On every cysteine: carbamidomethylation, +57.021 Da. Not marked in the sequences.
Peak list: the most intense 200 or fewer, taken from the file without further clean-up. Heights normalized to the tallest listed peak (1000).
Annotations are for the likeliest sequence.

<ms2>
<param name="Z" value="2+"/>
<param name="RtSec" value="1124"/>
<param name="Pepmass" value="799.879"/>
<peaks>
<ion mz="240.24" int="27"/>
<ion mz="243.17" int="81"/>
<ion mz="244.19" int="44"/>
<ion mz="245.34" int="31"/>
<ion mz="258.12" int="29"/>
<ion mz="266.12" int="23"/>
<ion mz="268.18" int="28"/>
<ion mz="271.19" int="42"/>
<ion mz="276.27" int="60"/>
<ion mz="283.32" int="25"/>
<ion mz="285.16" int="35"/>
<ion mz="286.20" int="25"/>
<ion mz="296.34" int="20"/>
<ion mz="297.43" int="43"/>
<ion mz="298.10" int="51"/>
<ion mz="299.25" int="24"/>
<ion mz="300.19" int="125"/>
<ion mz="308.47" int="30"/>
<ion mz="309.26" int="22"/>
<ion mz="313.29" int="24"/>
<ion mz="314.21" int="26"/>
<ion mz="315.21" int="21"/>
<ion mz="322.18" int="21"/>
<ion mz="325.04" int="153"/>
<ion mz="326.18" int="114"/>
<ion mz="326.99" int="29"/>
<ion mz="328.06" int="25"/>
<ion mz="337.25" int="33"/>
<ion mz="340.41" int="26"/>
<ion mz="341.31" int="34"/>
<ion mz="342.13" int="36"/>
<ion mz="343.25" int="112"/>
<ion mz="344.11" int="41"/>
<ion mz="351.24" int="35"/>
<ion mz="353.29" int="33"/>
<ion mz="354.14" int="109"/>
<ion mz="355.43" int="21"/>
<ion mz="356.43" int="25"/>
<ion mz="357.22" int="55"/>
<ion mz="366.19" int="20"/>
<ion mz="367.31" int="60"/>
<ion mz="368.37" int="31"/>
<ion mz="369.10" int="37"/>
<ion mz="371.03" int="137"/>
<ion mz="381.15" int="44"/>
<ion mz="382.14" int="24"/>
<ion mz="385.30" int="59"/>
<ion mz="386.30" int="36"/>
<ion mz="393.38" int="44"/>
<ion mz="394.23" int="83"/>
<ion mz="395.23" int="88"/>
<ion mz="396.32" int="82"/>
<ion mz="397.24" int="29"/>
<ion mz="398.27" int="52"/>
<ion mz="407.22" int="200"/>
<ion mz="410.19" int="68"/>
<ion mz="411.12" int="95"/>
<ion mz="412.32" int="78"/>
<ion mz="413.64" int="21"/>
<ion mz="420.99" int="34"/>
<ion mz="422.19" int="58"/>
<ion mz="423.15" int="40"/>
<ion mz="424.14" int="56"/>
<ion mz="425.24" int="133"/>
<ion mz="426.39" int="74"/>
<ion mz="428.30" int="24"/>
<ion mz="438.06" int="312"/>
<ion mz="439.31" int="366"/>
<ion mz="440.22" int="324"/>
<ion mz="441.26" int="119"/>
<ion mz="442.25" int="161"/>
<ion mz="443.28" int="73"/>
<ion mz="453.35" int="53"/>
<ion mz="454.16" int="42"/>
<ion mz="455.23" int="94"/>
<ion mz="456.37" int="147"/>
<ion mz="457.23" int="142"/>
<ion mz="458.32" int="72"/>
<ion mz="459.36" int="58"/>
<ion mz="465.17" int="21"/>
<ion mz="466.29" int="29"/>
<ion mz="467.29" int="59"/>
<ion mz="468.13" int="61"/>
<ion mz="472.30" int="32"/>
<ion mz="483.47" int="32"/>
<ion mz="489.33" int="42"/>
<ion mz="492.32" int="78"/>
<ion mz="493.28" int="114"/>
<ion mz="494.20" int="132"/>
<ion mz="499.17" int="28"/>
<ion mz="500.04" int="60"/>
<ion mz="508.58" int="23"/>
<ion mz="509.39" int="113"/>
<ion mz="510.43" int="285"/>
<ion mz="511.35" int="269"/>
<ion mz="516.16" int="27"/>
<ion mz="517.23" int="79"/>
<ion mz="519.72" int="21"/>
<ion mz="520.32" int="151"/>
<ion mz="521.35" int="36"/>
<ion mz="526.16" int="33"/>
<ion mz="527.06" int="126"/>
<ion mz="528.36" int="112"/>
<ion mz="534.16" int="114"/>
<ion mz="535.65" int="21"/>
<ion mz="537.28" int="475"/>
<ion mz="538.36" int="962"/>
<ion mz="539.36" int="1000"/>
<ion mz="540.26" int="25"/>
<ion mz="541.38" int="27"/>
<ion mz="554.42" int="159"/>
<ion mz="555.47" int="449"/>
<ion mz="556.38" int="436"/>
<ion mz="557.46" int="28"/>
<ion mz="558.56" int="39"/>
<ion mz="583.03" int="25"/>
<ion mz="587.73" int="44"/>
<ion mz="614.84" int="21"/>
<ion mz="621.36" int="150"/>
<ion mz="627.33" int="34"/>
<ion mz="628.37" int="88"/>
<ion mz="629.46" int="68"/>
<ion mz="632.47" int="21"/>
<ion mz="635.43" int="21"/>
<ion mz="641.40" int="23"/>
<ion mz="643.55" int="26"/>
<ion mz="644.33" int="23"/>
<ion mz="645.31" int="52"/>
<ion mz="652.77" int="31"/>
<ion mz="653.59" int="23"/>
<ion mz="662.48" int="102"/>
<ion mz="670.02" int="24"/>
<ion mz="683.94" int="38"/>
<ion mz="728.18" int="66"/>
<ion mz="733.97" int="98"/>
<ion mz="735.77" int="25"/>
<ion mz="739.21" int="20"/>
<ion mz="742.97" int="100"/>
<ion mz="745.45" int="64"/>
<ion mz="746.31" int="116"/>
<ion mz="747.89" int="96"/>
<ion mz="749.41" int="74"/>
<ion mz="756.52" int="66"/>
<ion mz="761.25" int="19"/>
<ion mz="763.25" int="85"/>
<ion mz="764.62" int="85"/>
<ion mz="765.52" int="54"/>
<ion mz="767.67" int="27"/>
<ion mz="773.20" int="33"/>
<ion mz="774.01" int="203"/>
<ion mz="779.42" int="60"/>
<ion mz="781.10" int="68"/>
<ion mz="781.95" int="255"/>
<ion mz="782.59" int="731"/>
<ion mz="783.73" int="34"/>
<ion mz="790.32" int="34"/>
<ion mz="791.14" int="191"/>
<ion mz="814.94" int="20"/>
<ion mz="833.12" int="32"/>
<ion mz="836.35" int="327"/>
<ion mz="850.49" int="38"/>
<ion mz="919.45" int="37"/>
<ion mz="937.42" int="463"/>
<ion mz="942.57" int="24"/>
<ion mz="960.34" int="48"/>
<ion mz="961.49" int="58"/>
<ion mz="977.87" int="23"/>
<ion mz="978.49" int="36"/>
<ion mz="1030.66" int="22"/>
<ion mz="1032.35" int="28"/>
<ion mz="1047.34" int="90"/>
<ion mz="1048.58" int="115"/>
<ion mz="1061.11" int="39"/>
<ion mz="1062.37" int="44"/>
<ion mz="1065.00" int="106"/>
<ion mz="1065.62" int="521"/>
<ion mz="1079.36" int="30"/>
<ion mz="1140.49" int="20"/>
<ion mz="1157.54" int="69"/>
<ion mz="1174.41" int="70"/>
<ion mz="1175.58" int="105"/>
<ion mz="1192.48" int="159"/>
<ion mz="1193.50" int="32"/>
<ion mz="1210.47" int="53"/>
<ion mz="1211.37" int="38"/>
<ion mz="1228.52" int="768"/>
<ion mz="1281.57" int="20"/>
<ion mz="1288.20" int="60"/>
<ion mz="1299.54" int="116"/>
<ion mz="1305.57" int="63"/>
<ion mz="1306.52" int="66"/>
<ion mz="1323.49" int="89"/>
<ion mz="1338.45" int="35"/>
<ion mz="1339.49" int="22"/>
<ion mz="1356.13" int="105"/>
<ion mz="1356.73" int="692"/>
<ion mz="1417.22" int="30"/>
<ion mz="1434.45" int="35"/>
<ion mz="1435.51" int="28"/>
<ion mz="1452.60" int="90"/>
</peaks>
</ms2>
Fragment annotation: y2 +EK 276.27, y3 +M 407.22, y4 +L 520.32, y5 +T 621.36, y6 +Q 749.41, y7 +S 836.35, y8 +T 937.42, y9 +Q 1065.62, y10 +Y 1228.52, y11 +A 1299.54, y12 +G 1356.73, y13^2 +Q 742.97, b2 +NQ 243.17, b3 +G 300.19, b4 +A 371.03, b5 +Y 534.16, b6 +Q 662.48, b7 +T 763.25, b8 +S 850.49, b9 +Q 978.49, b11 +TL 1192.48, b12 +M 1323.49, b13 +E 1452.60, y8-18 919.45, y9-17 1048.58, y11-18 1281.57, b4-17 354.14, b5-18 516.16, b5-17 517.23, b6-17 645.31, b7-17 746.31, b11-17 1175.58, b12-18 1305.57, b12-17 1306.52, a4 343.25, prec-18^2 791.14, y4+i 521.35, b11+i 1193.50
Rank 1: NQGAYQTSQTLMEK
Certainty: very high
Not ruled out: nothing close
Chemical formula: C66H107N19O25S; Theoretical neutral mass: 1597.7406 Da; Matched intensity: 30%; Bonds covered: 13 of 13; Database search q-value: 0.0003; Protein's organism: Acetobacterium wieringae; Observed mass: 1597.743 Da; Order not fixed by the main ion series: none

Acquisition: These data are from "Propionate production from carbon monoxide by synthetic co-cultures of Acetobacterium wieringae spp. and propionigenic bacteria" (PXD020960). Species listed for the study: Acetobacterium wieringae and Anaerotignum neopropionicum DSM 3847. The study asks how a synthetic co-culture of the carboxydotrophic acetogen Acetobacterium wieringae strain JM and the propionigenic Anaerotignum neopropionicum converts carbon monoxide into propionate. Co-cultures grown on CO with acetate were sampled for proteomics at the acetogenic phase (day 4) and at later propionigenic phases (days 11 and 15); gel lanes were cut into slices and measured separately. The sample: strain: Acetobacterium wieringae strain JM + Anaerotignum neopropionicum DSM 3847; material: cell pellet; treatment: carbon monoxide with 20 mM acetate; medium: basal medium with 1 mM formate, 0.1 g/L yeast extract, 20 mM acetate, CO/N2/CO2 (50:30:20) headspace; time: day 4; extract: SDS lysate, in-gel trypsin digest; fraction: gel slice 1. Proteolysis was carried out with trypsin. Mass spectrometer LTQ Orbitrap, fragmentation CID. Fragment masses are of low resolution, good to about 0.5 m/z.